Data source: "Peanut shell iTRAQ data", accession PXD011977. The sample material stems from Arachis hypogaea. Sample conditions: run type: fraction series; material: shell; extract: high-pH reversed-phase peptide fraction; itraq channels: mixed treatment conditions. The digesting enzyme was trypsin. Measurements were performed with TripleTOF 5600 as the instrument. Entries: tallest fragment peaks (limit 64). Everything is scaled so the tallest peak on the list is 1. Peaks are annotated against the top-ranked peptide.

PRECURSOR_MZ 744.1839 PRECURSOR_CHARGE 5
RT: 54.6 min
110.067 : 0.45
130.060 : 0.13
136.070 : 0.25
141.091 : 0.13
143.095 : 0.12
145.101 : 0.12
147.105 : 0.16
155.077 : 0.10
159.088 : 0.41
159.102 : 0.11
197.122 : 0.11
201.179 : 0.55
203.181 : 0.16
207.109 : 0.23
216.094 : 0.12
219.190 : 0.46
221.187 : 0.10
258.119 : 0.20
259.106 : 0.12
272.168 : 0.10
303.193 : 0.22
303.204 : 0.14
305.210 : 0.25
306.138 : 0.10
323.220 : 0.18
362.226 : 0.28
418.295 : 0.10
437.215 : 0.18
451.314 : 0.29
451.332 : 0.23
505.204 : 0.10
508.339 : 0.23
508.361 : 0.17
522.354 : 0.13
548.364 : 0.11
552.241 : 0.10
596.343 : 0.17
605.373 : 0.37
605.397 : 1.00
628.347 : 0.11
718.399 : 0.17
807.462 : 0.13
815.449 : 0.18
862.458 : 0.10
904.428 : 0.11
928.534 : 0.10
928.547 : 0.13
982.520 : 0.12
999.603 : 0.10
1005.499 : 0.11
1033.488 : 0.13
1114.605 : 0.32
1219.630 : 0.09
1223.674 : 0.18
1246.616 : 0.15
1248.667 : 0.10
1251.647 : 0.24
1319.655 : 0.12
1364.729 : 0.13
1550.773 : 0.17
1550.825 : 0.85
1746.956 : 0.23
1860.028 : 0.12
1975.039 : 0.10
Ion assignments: 451.314 is y1 | 508.339 is y2 | 605.397 is y3 | 303.204 is y3 2+ | 815.449 is b5 | 928.547 is b6 | 1114.605 is b8 | 1251.647 is b9 | 1364.729 is b10 | 718.399 is b11 2+ | 1550.825 is b12 | 1746.956 is b14 | 1975.039 is b16 | 1223.674 is a9 | 437.215 is internal LADH
Leading candidate: (itraq8)-GPLENLADHLADPVNNNAWAYATNFVPGK(itraq8), probable
Molecular formula: C154[13C]14H254N44[15N]2O49
Mass error: -10.1 ppm
Explained intensity: 34%
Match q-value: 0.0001
Neutral mass: 3715.883 Da